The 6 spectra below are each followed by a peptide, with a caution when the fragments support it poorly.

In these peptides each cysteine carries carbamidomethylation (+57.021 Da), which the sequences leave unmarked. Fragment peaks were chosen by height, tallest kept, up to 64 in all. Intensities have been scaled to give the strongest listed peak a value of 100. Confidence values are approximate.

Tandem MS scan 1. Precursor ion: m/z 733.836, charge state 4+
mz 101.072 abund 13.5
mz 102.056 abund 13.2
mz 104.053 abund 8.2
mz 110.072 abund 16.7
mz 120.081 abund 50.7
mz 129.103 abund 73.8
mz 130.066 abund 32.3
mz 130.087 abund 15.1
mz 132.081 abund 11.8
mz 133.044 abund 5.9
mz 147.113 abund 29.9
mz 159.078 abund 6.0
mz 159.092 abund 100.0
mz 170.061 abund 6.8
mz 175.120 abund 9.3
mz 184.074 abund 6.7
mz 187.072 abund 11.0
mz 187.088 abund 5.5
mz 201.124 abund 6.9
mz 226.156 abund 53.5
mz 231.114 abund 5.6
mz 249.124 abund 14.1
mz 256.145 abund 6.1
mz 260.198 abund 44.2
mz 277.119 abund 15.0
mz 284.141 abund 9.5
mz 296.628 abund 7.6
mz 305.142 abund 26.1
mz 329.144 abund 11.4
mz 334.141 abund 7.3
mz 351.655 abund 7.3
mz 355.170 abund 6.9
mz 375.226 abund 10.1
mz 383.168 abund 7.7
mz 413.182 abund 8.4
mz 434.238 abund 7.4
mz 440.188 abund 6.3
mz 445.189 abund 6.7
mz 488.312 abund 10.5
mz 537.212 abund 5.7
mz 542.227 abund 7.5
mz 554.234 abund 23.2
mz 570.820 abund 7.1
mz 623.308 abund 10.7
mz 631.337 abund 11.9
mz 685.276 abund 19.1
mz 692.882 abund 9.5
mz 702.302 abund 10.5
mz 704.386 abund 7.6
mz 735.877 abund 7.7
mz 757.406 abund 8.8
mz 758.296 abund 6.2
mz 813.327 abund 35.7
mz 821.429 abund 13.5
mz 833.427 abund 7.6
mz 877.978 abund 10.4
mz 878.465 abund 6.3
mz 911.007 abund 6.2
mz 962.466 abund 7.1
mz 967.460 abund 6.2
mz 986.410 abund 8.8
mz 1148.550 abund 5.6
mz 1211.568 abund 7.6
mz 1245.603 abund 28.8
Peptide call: SSAHGNMQWGEFEPKPWEETDIDIK picked at isotope +1
Probability correct: 99%
Next best: none
Theoretical neutral mass: 2930.3181 Da; Intensity explained: 72%
Ion assignments:
mz 101.072 abund 13.5 (imm Q)
mz 102.056 abund 13.2 (imm E)
mz 104.053 abund 8.2 (imm M)
mz 110.072 abund 16.7 (imm H)
mz 120.081 abund 50.7 (imm F)
mz 129.103 abund 73.8 (y1-H2O+)
mz 130.066 abund 32.3 (?)
mz 130.087 abund 15.1 (y1-NH3+)
mz 132.081 abund 11.8 (?)
mz 133.044 abund 5.9 (?)
mz 147.113 abund 29.9 (y1+)
mz 159.078 abund 6.0 (int SA)
mz 159.092 abund 100.0 (imm W)
mz 170.061 abund 6.8 (?)
mz 175.120 abund 9.3 (?)
mz 184.074 abund 6.7 (?)
mz 187.072 abund 11.0 (int GE)
mz 187.088 abund 5.5 (?)
mz 201.124 abund 6.9 (?)
mz 226.156 abund 53.5 (int PK)
mz 231.114 abund 5.6 (?)
mz 249.124 abund 14.1 (int EF-CO)
mz 256.145 abund 6.1 (int PW-CO)
mz 260.198 abund 44.2 (y2+)
mz 277.119 abund 15.0 (int EF)
mz 284.141 abund 9.5 (int PW)
mz 296.628 abund 7.6 (?)
mz 305.142 abund 26.1 (?)
mz 329.144 abund 11.4 (?)
mz 334.141 abund 7.3 (b7-H2O++)
mz 351.655 abund 7.3 (?)
mz 355.170 abund 6.9 (?)
mz 375.226 abund 10.1 (y3+)
mz 383.168 abund 7.7 (b4+)
mz 413.182 abund 8.4 (int PWE)
mz 434.238 abund 7.4 (?)
mz 440.188 abund 6.3 (b5+)
mz 445.189 abund 6.7 (?)
mz 488.312 abund 10.5 (y4+)
mz 537.212 abund 5.7 (b6-NH3+)
mz 542.227 abund 7.5 (int PWEE)
mz 554.234 abund 23.2 (b6+)
mz 570.820 abund 7.1 (?)
mz 623.308 abund 10.7 (y10++)
mz 631.337 abund 11.9 (?)
mz 685.276 abund 19.1 (b7+)
mz 692.882 abund 9.5 (?)
mz 702.302 abund 10.5 (?)
mz 704.386 abund 7.6 (y6+)
mz 735.877 abund 7.7 (y12++)
mz 757.406 abund 8.8 (?)
mz 758.296 abund 6.2 (int PWEETD)
mz 813.327 abund 35.7 (b8+)
mz 821.429 abund 13.5 (?)
mz 833.427 abund 7.6 (y7+)
mz 877.978 abund 10.4 (?)
mz 878.465 abund 6.3 (?)
mz 911.007 abund 6.2 (?)
mz 962.466 abund 7.1 (y8+)
mz 967.460 abund 6.2 (?)
mz 986.410 abund 8.8 (?)
mz 1148.550 abund 5.6 (y9+)
mz 1211.568 abund 7.6 (?)
mz 1245.603 abund 28.8 (y10+)

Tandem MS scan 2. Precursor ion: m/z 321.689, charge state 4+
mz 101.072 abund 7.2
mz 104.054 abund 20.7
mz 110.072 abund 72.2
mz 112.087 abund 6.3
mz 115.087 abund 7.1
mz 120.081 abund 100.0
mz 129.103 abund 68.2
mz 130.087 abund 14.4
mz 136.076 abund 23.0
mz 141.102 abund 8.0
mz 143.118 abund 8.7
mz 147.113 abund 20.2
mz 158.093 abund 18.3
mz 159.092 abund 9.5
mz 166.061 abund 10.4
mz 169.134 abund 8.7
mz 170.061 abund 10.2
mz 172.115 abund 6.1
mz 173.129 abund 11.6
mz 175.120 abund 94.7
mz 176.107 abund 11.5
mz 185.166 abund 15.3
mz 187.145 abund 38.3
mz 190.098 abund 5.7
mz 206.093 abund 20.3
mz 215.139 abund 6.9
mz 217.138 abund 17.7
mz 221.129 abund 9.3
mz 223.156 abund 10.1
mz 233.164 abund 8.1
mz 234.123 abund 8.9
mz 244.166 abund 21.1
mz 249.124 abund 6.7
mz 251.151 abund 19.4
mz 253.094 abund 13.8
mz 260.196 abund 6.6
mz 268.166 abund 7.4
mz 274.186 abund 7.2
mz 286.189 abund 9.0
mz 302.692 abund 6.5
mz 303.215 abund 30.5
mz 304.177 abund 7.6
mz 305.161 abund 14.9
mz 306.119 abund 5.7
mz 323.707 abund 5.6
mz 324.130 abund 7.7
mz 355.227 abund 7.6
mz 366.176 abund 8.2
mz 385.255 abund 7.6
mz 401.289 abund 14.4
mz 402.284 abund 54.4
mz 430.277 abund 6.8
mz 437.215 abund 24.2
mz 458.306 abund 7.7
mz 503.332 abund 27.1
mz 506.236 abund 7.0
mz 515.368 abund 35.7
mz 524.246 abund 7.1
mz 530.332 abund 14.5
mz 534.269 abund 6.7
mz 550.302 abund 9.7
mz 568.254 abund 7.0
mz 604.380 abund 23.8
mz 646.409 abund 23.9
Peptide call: SLHDAIMIVKR picked at isotope +1
Probability correct: 99%
Next best: none
Theoretical neutral mass: 1281.7227 Da; Intensity explained: 39%
Ion assignments:
mz 101.072 abund 7.2 (?)
mz 104.054 abund 20.7 (imm M)
mz 110.072 abund 72.2 (imm H)
mz 112.087 abund 6.3 (imm R-NH3)
mz 115.087 abund 7.1 (?)
mz 120.081 abund 100.0 (?)
mz 129.103 abund 68.2 (?)
mz 130.087 abund 14.4 (?)
mz 136.076 abund 23.0 (?)
mz 141.102 abund 8.0 (?)
mz 143.118 abund 8.7 (?)
mz 147.113 abund 20.2 (?)
mz 158.093 abund 18.3 (y1-NH3+)
mz 159.092 abund 9.5 (?)
mz 166.061 abund 10.4 (?)
mz 169.134 abund 8.7 (?)
mz 170.061 abund 10.2 (?)
mz 172.115 abund 6.1 (?)
mz 173.129 abund 11.6 (a2+)
mz 175.120 abund 94.7 (y1+)
mz 176.107 abund 11.5 (?)
mz 185.166 abund 15.3 (?)
mz 187.145 abund 38.3 (?)
mz 190.098 abund 5.7 (?)
mz 206.093 abund 20.3 (?)
mz 215.139 abund 6.9 (?)
mz 217.138 abund 17.7 (?)
mz 221.129 abund 9.3 (?)
mz 223.156 abund 10.1 (?)
mz 233.164 abund 8.1 (?)
mz 234.123 abund 8.9 (?)
mz 244.166 abund 21.1 (?)
mz 249.124 abund 6.7 (?)
mz 251.151 abund 19.4 (?)
mz 253.094 abund 13.8 (?)
mz 260.196 abund 6.6 (?)
mz 268.166 abund 7.4 (?)
mz 274.186 abund 7.2 (?)
mz 286.189 abund 9.0 (y2-NH3+)
mz 302.692 abund 6.5 (?)
mz 303.215 abund 30.5 (y2+)
mz 304.177 abund 7.6 (?)
mz 305.161 abund 14.9 (?)
mz 306.119 abund 5.7 (?)
mz 323.707 abund 5.6 (y5++)
mz 324.130 abund 7.7 (int HDA)
mz 355.227 abund 7.6 (?)
mz 366.176 abund 8.2 (int LHD)
mz 385.255 abund 7.6 (y3-NH3+)
mz 401.289 abund 14.4 (?)
mz 402.284 abund 54.4 (y3+)
mz 430.277 abund 6.8 (?)
mz 437.215 abund 24.2 (int LHDA)
mz 458.306 abund 7.7 (?)
mz 503.332 abund 27.1 (?)
mz 506.236 abund 7.0 (b5-H2O+)
mz 515.368 abund 35.7 (y4+)
mz 524.246 abund 7.1 (b5+)
mz 530.332 abund 14.5 (?)
mz 534.269 abund 6.7 (?)
mz 550.302 abund 9.7 (?)
mz 568.254 abund 7.0 (?)
mz 604.380 abund 23.8 (?)
mz 646.409 abund 23.9 (y5+)

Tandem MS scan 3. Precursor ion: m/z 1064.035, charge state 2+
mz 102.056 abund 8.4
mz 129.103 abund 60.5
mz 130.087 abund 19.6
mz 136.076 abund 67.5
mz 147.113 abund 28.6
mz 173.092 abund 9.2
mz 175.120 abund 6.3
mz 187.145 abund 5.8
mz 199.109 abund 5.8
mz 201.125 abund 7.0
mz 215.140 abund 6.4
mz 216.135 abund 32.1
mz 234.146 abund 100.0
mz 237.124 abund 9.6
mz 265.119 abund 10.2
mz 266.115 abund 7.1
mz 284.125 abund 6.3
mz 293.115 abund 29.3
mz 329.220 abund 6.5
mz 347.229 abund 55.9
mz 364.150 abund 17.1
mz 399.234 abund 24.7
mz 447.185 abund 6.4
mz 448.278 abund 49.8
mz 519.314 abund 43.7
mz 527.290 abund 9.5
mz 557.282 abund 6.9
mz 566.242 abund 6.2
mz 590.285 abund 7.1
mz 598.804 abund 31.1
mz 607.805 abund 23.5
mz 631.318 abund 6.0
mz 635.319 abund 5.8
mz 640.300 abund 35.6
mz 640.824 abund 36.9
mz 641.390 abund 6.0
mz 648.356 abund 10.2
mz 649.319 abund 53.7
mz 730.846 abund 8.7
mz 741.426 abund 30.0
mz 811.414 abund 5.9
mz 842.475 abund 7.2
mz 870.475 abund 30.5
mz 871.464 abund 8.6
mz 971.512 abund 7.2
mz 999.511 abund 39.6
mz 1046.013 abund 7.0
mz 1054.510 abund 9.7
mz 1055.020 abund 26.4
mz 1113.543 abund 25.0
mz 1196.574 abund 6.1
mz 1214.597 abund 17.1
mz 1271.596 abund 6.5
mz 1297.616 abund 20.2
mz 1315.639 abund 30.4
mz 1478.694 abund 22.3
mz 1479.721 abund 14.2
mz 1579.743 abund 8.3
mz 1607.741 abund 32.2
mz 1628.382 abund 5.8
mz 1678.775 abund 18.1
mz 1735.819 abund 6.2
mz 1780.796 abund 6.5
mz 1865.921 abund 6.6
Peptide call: RIEQLTEENTTYEATLSK picked at isotope +1
Probability correct: 99%
Next best: none
Theoretical neutral mass: 2125.0539 Da; Intensity explained: 84%
Ion assignments:
mz 102.056 abund 8.4 (imm E)
mz 129.103 abund 60.5 (y1-H2O+)
mz 130.087 abund 19.6 (y1-NH3+)
mz 136.076 abund 67.5 (imm Y)
mz 147.113 abund 28.6 (y1+)
mz 173.092 abund 9.2 (int AT)
mz 175.120 abund 6.3 (?)
mz 187.145 abund 5.8 (int LT-CO)
mz 199.109 abund 5.8 (?)
mz 201.125 abund 7.0 (int LS)
mz 215.140 abund 6.4 (int LT)
mz 216.135 abund 32.1 (y2-H2O+)
mz 234.146 abund 100.0 (y2+)
mz 237.124 abund 9.6 (int TY-CO)
mz 265.119 abund 10.2 (int TY)
mz 266.115 abund 7.1 (?)
mz 284.125 abund 6.3 (?)
mz 293.115 abund 29.3 (int YE)
mz 329.220 abund 6.5 (y3-H2O+)
mz 347.229 abund 55.9 (y3+)
mz 364.150 abund 17.1 (int YEA)
mz 399.234 abund 24.7 (b3+)
mz 447.185 abund 6.4 (?)
mz 448.278 abund 49.8 (y4+)
mz 519.314 abund 43.7 (y5+)
mz 527.290 abund 9.5 (b4+)
mz 557.282 abund 6.9 (b9++)
mz 566.242 abund 6.2 (?)
mz 590.285 abund 7.1 (?)
mz 598.804 abund 31.1 (b10-H2O++)
mz 607.805 abund 23.5 (b10++)
mz 631.318 abund 6.0 (y6-NH3+)
mz 635.319 abund 5.8 (?)
mz 640.300 abund 35.6 (?)
mz 640.824 abund 36.9 (?)
mz 641.390 abund 6.0 (?)
mz 648.356 abund 10.2 (y6+)
mz 649.319 abund 53.7 (b11-H2O++)
mz 730.846 abund 8.7 (b12-H2O++)
mz 741.426 abund 30.0 (b6+)
mz 811.414 abund 5.9 (y7+)
mz 842.475 abund 7.2 (a7+)
mz 870.475 abund 30.5 (b7+)
mz 871.464 abund 8.6 (?)
mz 971.512 abund 7.2 (a8+)
mz 999.511 abund 39.6 (b8+)
mz 1046.013 abund 7.0 (?)
mz 1054.510 abund 9.7 (precursor-H2O++)
mz 1055.020 abund 26.4 (precursor-NH3++)
mz 1113.543 abund 25.0 (b9+)
mz 1196.574 abund 6.1 (b10-H2O+)
mz 1214.597 abund 17.1 (b10+)
mz 1271.596 abund 6.5 (?)
mz 1297.616 abund 20.2 (b11-H2O+)
mz 1315.639 abund 30.4 (b11+)
mz 1478.694 abund 22.3 (b12+)
mz 1479.721 abund 14.2 (?)
mz 1579.743 abund 8.3 (?)
mz 1607.741 abund 32.2 (b13+)
mz 1628.382 abund 5.8 (?)
mz 1678.775 abund 18.1 (b14+)
mz 1735.819 abund 6.2 (?)
mz 1780.796 abund 6.5 (?)
mz 1865.921 abund 6.6 (?)

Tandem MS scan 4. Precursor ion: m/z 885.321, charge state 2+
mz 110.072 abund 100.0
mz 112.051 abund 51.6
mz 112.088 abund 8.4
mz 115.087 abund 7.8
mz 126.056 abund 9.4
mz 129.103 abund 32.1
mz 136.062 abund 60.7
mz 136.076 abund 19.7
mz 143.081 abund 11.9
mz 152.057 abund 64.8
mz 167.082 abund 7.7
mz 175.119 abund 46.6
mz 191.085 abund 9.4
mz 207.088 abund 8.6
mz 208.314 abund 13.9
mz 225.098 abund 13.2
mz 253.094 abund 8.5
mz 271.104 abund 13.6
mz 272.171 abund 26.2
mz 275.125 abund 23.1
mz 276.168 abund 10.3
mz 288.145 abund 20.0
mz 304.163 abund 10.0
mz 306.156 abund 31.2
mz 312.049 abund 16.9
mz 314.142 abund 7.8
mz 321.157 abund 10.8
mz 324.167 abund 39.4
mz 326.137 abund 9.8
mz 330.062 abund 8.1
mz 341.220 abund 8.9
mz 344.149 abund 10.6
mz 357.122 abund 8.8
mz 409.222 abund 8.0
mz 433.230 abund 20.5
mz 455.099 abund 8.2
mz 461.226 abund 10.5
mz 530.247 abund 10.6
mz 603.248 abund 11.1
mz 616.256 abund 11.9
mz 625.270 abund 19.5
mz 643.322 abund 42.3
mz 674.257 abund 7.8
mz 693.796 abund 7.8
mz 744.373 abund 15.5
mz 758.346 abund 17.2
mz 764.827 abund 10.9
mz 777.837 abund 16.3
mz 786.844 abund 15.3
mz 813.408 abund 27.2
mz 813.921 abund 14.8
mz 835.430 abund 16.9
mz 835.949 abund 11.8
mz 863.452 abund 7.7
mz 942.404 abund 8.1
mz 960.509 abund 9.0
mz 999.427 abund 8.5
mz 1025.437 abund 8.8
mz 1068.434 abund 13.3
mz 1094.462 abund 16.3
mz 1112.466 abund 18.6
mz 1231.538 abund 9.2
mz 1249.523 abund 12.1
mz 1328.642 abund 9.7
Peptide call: VSHHS[Phospho]TS[Phospho]DDSFAYR picked at isotope +1
Probability correct: 40%
Next best: VSHHS[Phospho]T[Phospho]SDDSFAYR picked at isotope +1 (35%); VSHHST[Phospho]S[Phospho]DDSFAYR picked at isotope +1 (20%)
Positional isomers that this scan does not fully resolve.
Ion assignments, assuming the first:
mz 110.072 abund 100.0 (imm H)
mz 112.051 abund 51.6 (?)
mz 112.088 abund 8.4 (imm R-NH3)
mz 115.087 abund 7.8 (?)
mz 126.056 abund 9.4 (?)
mz 129.103 abund 32.1 (?)
mz 136.062 abund 60.7 (?)
mz 136.076 abund 19.7 (imm Y)
mz 143.081 abund 11.9 (?)
mz 152.057 abund 64.8 (?)
mz 167.082 abund 7.7 (?)
mz 175.119 abund 46.6 (y1+)
mz 191.085 abund 9.4 (?)
mz 207.088 abund 8.6 (?)
mz 208.314 abund 13.9 (?)
mz 225.098 abund 13.2 (?)
mz 253.094 abund 8.5 (?)
mz 271.104 abund 13.6 (?)
mz 272.171 abund 26.2 (?)
mz 275.125 abund 23.1 (?)
mz 276.168 abund 10.3 (?)
mz 288.145 abund 20.0 (?)
mz 304.163 abund 10.0 (?)
mz 306.156 abund 31.2 (b3-H2O+)
mz 312.049 abund 16.9 (?)
mz 314.142 abund 7.8 (?)
mz 321.157 abund 10.8 (y2-NH3+)
mz 324.167 abund 39.4 (b3+)
mz 326.137 abund 9.8 (?)
mz 330.062 abund 8.1 (?)
mz 341.220 abund 8.9 (?)
mz 344.149 abund 10.6 (?)
mz 357.122 abund 8.8 (?)
mz 409.222 abund 8.0 (y3+)
mz 433.230 abund 20.5 (a4+)
mz 455.099 abund 8.2 (?)
mz 461.226 abund 10.5 (b4+)
mz 530.247 abund 10.6 (b5-H3PO4+)
mz 603.248 abund 11.1 (?)
mz 616.256 abund 11.9 (?)
mz 625.270 abund 19.5 (?)
mz 643.322 abund 42.3 (y5+)
mz 674.257 abund 7.8 (y11-H3PO4++)
mz 693.796 abund 7.8 (?)
mz 744.373 abund 15.5 (?)
mz 758.346 abund 17.2 (y6+)
mz 764.827 abund 10.9 (?)
mz 777.837 abund 16.3 (?)
mz 786.844 abund 15.3 (?)
mz 813.408 abund 27.2 (?)
mz 813.921 abund 14.8 (?)
mz 835.430 abund 16.9 (?)
mz 835.949 abund 11.8 (?)
mz 863.452 abund 7.7 (?)
mz 942.404 abund 8.1 (y8-H3PO4+)
mz 960.509 abund 9.0 (?)
mz 999.427 abund 8.5 (?)
mz 1025.437 abund 8.8 (?)
mz 1068.434 abund 13.3 (?)
mz 1094.462 abund 16.3 (?)
mz 1112.466 abund 18.6 (?)
mz 1231.538 abund 9.2 (?)
mz 1249.523 abund 12.1 (?)
mz 1328.642 abund 9.7 (?)

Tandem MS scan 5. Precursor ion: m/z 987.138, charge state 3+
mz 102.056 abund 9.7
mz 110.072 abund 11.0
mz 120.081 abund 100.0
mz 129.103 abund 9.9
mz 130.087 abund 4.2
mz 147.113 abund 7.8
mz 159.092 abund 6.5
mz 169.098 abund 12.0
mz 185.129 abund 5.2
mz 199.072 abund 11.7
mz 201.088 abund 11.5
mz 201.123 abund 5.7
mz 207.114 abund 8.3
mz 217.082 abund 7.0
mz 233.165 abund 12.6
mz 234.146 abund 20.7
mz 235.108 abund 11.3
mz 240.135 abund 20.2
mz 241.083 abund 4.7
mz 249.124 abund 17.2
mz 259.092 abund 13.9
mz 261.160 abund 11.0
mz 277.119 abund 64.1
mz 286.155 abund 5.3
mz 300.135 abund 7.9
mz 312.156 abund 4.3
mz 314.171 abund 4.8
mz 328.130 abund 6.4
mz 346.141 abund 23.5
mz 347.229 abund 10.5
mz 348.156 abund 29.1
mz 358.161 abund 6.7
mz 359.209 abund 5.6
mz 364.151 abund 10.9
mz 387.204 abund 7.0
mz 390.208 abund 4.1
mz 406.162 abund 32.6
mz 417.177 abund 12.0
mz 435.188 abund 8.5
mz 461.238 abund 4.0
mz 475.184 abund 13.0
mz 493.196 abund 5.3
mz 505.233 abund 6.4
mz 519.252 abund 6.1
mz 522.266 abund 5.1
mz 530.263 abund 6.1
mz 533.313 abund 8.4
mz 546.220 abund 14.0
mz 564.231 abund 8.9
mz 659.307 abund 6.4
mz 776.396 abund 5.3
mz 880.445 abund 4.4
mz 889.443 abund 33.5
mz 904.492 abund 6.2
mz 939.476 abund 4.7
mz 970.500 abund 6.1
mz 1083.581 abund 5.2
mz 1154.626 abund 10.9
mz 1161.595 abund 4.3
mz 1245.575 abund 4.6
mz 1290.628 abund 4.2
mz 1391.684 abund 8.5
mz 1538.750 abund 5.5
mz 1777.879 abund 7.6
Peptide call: ESFEALFEEVPAAFTEQEKNEWLSK picked at isotope +1
Probability correct: 99%
Next best: none
Theoretical neutral mass: 2957.3971 Da; Intensity explained: 86%
Ion assignments:
mz 102.056 abund 9.7 (a1+)
mz 110.072 abund 11.0 (?)
mz 120.081 abund 100.0 (imm F)
mz 129.103 abund 9.9 (y1-H2O+)
mz 130.087 abund 4.2 (y1-NH3+)
mz 147.113 abund 7.8 (y1+)
mz 159.092 abund 6.5 (imm W)
mz 169.098 abund 12.0 (int PA)
mz 185.129 abund 5.2 (int AL)
mz 199.072 abund 11.7 (b2-H2O+)
mz 201.088 abund 11.5 (int EA)
mz 201.123 abund 5.7 (int LS)
mz 207.114 abund 8.3 (int SF-CO)
mz 217.082 abund 7.0 (b2+)
mz 233.165 abund 12.6 (int LF-CO)
mz 234.146 abund 20.7 (y2+)
mz 235.108 abund 11.3 (int SF)
mz 240.135 abund 20.2 (int PAA)
mz 241.083 abund 4.7 (int EE-H2O)
mz 249.124 abund 17.2 (int FT)
mz 259.092 abund 13.9 (int EE)
mz 261.160 abund 11.0 (int LF)
mz 277.119 abund 64.1 (int FE)
mz 286.155 abund 5.3 (?)
mz 300.135 abund 7.9 (?)
mz 312.156 abund 4.3 (?)
mz 314.171 abund 4.8 (int EAL)
mz 328.130 abund 6.4 (?)
mz 346.141 abund 23.5 (b3-H2O+)
mz 347.229 abund 10.5 (y3+)
mz 348.156 abund 29.1 (int FEA)
mz 358.161 abund 6.7 (int EEV)
mz 359.209 abund 5.6 (?)
mz 364.151 abund 10.9 (b3+)
mz 387.204 abund 7.0 (int WLS)
mz 390.208 abund 4.1 (?)
mz 406.162 abund 32.6 (int FEE)
mz 417.177 abund 12.0 (?)
mz 435.188 abund 8.5 (int SFEA)
mz 461.238 abund 4.0 (int FEAL)
mz 475.184 abund 13.0 (b4-H2O+)
mz 493.196 abund 5.3 (b4+)
mz 505.233 abund 6.4 (int FEEV)
mz 519.252 abund 6.1 (?)
mz 522.266 abund 5.1 (?)
mz 530.263 abund 6.1 (?)
mz 533.313 abund 8.4 (y4+)
mz 546.220 abund 14.0 (b5-H2O+)
mz 564.231 abund 8.9 (b5+)
mz 659.307 abund 6.4 (b6-H2O+)
mz 776.396 abund 5.3 (y6+)
mz 880.445 abund 4.4 (y15-H2O++)
mz 889.443 abund 33.5 (y15++)
mz 904.492 abund 6.2 (y7+)
mz 939.476 abund 4.7 (?)
mz 970.500 abund 6.1 (?)
mz 1083.581 abund 5.2 (?)
mz 1154.626 abund 10.9 (?)
mz 1161.595 abund 4.3 (y9+)
mz 1245.575 abund 4.6 (?)
mz 1290.628 abund 4.2 (y10+)
mz 1391.684 abund 8.5 (y11+)
mz 1538.750 abund 5.5 (y12+)
mz 1777.879 abund 7.6 (y15+)

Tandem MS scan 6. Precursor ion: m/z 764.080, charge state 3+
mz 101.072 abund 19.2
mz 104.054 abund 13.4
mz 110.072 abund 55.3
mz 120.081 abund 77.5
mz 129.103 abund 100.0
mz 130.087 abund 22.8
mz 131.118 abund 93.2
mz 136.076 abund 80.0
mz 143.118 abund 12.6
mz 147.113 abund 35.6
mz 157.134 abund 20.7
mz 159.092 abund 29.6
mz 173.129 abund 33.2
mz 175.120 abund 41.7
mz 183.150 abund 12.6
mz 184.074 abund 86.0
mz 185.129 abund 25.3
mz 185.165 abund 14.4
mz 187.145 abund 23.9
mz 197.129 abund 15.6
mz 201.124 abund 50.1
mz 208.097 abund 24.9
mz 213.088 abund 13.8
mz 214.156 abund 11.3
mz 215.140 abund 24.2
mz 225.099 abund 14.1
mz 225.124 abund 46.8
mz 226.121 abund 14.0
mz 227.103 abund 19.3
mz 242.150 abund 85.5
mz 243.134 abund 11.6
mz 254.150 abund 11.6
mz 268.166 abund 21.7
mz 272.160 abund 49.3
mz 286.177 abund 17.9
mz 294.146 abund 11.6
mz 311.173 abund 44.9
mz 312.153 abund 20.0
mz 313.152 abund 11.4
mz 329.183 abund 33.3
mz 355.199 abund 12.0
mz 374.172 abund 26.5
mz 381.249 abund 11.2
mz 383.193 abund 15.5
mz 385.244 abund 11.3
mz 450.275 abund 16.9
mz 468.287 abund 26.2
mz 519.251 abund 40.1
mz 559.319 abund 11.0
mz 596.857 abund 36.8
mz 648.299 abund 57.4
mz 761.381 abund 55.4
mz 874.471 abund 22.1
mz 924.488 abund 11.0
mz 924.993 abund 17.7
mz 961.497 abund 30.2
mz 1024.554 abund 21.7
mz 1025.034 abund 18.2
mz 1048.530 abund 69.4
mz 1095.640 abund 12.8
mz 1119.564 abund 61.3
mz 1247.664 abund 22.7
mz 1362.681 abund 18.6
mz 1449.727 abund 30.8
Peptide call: LQSLALTLSDKASSLIETNER picked at isotope +1
Probability correct: 99%
Next best: none
Theoretical neutral mass: 2288.2224 Da; Intensity explained: 44%
Ion assignments:
mz 101.072 abund 19.2 (imm Q)
mz 104.054 abund 13.4 (?)
mz 110.072 abund 55.3 (?)
mz 120.081 abund 77.5 (?)
mz 129.103 abund 100.0 (?)
mz 130.087 abund 22.8 (?)
mz 131.118 abund 93.2 (?)
mz 136.076 abund 80.0 (?)
mz 143.118 abund 12.6 (?)
mz 147.113 abund 35.6 (?)
mz 157.134 abund 20.7 (?)
mz 159.092 abund 29.6 (?)
mz 173.129 abund 33.2 (?)
mz 175.120 abund 41.7 (y1+)
mz 183.150 abund 12.6 (?)
mz 184.074 abund 86.0 (?)
mz 185.129 abund 25.3 (?)
mz 185.165 abund 14.4 (?)
mz 187.145 abund 23.9 (?)
mz 197.129 abund 15.6 (?)
mz 201.124 abund 50.1 (?)
mz 208.097 abund 24.9 (?)
mz 213.088 abund 13.8 (?)
mz 214.156 abund 11.3 (a2+)
mz 215.140 abund 24.2 (?)
mz 225.099 abund 14.1 (?)
mz 225.124 abund 46.8 (b2-NH3+)
mz 226.121 abund 14.0 (?)
mz 227.103 abund 19.3 (?)
mz 242.150 abund 85.5 (b2+)
mz 243.134 abund 11.6 (?)
mz 254.150 abund 11.6 (int SLA-H2O)
mz 268.166 abund 21.7 (int ALT-H2O)
mz 272.160 abund 49.3 (int SLA)
mz 286.177 abund 17.9 (int ALT)
mz 294.146 abund 11.6 (?)
mz 311.173 abund 44.9 (b3-H2O+)
mz 312.153 abund 20.0 (b3-NH3+)
mz 313.152 abund 11.4 (?)
mz 329.183 abund 33.3 (b3+)
mz 355.199 abund 12.0 (?)
mz 374.172 abund 26.5 (?)
mz 381.249 abund 11.2 (?)
mz 383.193 abund 15.5 (?)
mz 385.244 abund 11.3 (int SLAL)
mz 450.275 abund 16.9 (?)
mz 468.287 abund 26.2 (?)
mz 519.251 abund 40.1 (y4+)
mz 559.319 abund 11.0 (?)
mz 596.857 abund 36.8 (?)
mz 648.299 abund 57.4 (y5+)
mz 761.381 abund 55.4 (y6+)
mz 874.471 abund 22.1 (y7+)
mz 924.488 abund 11.0 (y17++)
mz 924.993 abund 17.7 (y17++ iso1)
mz 961.497 abund 30.2 (y8+)
mz 1024.554 abund 21.7 (y19++)
mz 1025.034 abund 18.2 (?)
mz 1048.530 abund 69.4 (y9+)
mz 1095.640 abund 12.8 (?)
mz 1119.564 abund 61.3 (y10+)
mz 1247.664 abund 22.7 (y11+)
mz 1362.681 abund 18.6 (y12+)
mz 1449.727 abund 30.8 (y13+)

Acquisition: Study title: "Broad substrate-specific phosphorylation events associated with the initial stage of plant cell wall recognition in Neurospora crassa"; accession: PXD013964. Sampled organism(s): Neurospora crassa. Peptides were produced with trypsin as the protease. Tandem mass spectra were obtained on Q Exactive.